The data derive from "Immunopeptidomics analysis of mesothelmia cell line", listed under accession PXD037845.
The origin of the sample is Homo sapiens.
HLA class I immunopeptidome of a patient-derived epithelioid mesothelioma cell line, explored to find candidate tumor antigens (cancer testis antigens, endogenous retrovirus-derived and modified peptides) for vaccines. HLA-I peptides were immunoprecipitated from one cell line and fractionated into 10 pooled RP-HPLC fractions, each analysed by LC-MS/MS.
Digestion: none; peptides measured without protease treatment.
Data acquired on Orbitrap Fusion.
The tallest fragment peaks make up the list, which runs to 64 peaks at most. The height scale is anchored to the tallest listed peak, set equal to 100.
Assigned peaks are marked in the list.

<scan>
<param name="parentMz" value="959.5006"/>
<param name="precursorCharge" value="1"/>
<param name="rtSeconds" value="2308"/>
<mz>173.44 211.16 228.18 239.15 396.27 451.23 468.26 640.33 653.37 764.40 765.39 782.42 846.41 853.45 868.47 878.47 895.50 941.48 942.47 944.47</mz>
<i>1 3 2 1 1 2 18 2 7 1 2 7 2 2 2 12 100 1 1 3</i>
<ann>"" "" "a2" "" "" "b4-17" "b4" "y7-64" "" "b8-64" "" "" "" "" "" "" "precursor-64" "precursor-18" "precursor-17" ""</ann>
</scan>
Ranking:
#1 RVPDGM[Oxidation]VGL (confidence 60%)
Measured neutral mass: 958.493 Da